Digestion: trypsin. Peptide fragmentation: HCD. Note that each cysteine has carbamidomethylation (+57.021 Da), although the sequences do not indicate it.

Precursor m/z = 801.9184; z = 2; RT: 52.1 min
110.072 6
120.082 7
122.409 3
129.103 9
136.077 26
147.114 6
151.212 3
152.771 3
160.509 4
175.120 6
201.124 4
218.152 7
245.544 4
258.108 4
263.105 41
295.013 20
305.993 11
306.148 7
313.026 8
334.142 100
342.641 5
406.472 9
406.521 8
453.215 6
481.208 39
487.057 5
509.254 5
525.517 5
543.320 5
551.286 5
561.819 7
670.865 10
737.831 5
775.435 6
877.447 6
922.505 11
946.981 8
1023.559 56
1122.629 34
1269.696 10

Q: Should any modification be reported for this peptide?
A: Yes. Present: acetylation on the N-terminus.

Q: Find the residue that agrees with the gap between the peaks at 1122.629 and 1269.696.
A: Subtraction gives 147.067, which matches the residue mass of phenylalanine (F) (147.068).

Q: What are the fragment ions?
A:
147.114: y(1)
218.152: y(2)
775.435: y(7)
922.505: y(8)
1023.559: y(9)
1122.629: y(10)
561.819: y(10)²⁺
1269.696: y(11)
670.865: y(12)²⁺
263.105: b(2)
334.142: b(3)
481.208: b(4)
129.103: y(1)-H2O
201.124: y(2)-NH3
306.148: a(3)
453.215: a(4)
120.082: Imm-F
136.077: Imm-Y

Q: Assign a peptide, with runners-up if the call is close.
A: [Acetyl]-GYAFVTFSNKVEAK (very strong, 99%)